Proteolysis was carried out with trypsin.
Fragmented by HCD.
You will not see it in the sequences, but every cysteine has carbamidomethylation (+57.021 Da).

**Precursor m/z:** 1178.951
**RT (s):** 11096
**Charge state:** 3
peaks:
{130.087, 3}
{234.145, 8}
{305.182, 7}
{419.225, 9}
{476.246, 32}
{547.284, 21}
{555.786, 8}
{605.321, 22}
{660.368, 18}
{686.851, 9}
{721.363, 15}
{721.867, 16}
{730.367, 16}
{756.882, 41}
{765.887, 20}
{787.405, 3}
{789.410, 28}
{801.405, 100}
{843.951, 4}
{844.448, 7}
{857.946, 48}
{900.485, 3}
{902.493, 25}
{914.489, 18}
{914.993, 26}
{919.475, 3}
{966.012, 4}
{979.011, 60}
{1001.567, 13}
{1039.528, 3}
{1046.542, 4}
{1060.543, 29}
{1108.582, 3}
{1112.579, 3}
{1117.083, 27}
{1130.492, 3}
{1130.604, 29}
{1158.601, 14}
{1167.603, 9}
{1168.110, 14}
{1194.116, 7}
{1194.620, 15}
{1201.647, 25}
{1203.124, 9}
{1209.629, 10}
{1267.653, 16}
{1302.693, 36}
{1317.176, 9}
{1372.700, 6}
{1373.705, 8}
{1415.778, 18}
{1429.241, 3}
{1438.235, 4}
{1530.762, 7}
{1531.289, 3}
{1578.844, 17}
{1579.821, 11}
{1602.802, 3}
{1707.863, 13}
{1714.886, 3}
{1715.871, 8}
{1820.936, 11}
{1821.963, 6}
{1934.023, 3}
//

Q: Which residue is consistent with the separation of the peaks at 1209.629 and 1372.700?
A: That is a gap of 163.071, so it matches tyrosine (Y) (residue mass 163.063).

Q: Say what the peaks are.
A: 234.15 (y(2)); 305.18 (y(3)); 419.23 (y(4)); 476.25 (y(5)); 547.28 (y(6)); 660.37 (y(7)); 789.41 (y(8)); 902.49 (y(9)); 1001.57 (y(10)); 1130.60 (y(11)); 1201.65 (y(12)); 1302.69 (y(13)); 1415.78 (y(14)); 1578.84 (y(15)); 1039.53 (b(11)); 555.79 (b(12)^2); 1209.63 (b(13)); 605.32 (b(13)^2); 1372.70 (b(14)); 686.85 (b(14)^2); 730.37 (b(15)^2); 1530.76 (b(16)); 765.89 (b(16)^2); 801.41 (b(17)^2); 1714.89 (b(18)); 857.95 (b(18)^2); 914.49 (b(19)^2); 979.01 (b(20)^2); 1060.54 (b(21)^2); 1117.08 (b(22)^2); 1167.60 (b(23)^2); 1203.12 (b(24)^2); 1267.65 (b(25)^2); 1317.18 (b(26)^2); 1438.24 (b(28)^2); 130.09 (y(1)-NH3); 756.88 (b(16)-H2O^2); 1108.58 (b(22)-NH3^2); 1158.60 (b(23)-H2O^2); 1194.12 (b(24)-H2O^2); 1194.62 (b(24)-NH3^2); 1429.24 (b(28)-H2O^2); 914.99 (b(19)^2 iso1); 1168.11 (b(23)^2 iso1); 1373.71 (b(14) iso1)

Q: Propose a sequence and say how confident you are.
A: TTSHGRVGATAAVYSAAILEYLTAEVLELAGNASK
Reliability: 99%